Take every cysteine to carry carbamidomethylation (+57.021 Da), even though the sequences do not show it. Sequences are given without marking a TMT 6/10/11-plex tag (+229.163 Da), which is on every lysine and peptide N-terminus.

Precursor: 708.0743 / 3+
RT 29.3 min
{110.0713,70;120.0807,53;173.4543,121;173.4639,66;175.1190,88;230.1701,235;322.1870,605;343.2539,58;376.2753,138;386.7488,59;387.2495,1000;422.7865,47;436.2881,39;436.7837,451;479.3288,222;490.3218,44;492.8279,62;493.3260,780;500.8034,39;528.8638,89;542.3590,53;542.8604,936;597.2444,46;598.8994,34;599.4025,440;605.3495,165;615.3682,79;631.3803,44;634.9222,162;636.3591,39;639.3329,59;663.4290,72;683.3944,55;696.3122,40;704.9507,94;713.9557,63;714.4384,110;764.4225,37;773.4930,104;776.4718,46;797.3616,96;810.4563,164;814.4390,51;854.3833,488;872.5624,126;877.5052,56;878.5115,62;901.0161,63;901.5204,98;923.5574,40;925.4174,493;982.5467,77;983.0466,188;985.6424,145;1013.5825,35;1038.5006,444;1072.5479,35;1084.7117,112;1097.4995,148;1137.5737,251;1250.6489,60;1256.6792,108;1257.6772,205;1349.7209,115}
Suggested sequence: KADVIVLAGTVCDFR (prob. 0.99)
Mods: only the fixed ones; Error: -0.5 ppm; Intensity explained: 72%; Cleavages seen: 11 of 14; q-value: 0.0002; Observed mass: 2121.201 Da
Labelled peaks:
175.1190 y1
322.1870 y2
597.2444 y4
696.3122 y5
797.3616 y6
854.3833 y7
925.4174 y8
1038.5006 y9
1137.5737 y10
1250.6489 y11
1349.7209 y12
773.4930 b3
387.2495 b3(2+)
872.5624 b4
436.7837 b4(2+)
985.6424 b5
493.3260 b5(2+)
1084.7117 b6
542.8604 b6(2+)
599.4025 b7(2+)
634.9222 b8(2+)
663.4290 b9(2+)
713.9557 b10(2+)
901.0161 b13(2+)
704.9507 b10-H2O(2+)
120.0807 imm. F
230.1701 intact tag
901.5204 b13(2+) 13C

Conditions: Source organism: Homo sapiens. Recorded for this sample: material: sperm from semen; clinical group: normal. Proteins were proteolysed with trypsin. The measurements used Orbitrap Fusion as the mass spectrometer and HCD for fragmentation.